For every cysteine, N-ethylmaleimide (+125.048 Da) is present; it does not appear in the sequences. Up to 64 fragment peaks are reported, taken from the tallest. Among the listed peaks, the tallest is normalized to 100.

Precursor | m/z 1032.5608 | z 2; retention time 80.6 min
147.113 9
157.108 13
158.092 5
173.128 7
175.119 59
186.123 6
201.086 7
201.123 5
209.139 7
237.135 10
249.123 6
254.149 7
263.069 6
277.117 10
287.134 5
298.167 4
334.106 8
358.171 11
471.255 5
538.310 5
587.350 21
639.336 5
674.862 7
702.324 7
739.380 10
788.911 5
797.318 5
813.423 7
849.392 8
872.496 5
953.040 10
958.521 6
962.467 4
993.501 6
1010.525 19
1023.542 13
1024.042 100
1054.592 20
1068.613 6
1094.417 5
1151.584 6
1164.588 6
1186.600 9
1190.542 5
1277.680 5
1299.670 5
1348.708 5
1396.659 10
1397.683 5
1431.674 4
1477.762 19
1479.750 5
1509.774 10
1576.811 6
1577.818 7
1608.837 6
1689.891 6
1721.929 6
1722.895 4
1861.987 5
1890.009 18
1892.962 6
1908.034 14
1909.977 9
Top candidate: RWLVLCNPGLAEVIAER
Posterior probability: 0.99
Other candidates: none close
PTMs: only the fixed ones
Formula: C93H150N26O25S
Explained intensity: 67%
Bonds covered: 12 of 16
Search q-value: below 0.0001
Protein: Glycogen phosphorylase, muscle form (Pygm, P09812)
Stretches of unproven order: L5-N7, P8-G9, A15-E16
Labelled peaks:
1024.042  precursor-17^2+
175.119  y1
587.350  y5
1054.592  y10
1010.525  b7
1477.762  b12
1890.009  b16
1908.034  y16
157.108  y1-18
1023.542  precursor-18^2+
358.171  y3-17
739.380  b12^2+
1509.774  y13
201.086  int. AE
1577.818  b13 isotope
674.862  b11^2+
1608.837  y14
1576.811  b13
1721.929  y15
1689.891  b14
1164.588  b9
1151.584  y11-17
993.501  b7-17
1348.708  b11
538.310  b4-17
639.336  b10^2+
1277.680  b10
287.134  y2-17
158.092  y1-17
788.911  b13^2+
1861.987  a16
471.255  y4-17

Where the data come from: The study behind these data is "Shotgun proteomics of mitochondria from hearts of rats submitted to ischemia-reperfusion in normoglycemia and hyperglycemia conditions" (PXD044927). The biological material was derived from Rattus norvegicus. The sample: material: cardiac mitochondria; treatment: ex vivo ischemia-reperfusion; medium: hyperglycemic Krebs-Henseleit buffer. Proteins were proteolysed with trypsin. The measurements were made on Q Exactive HF.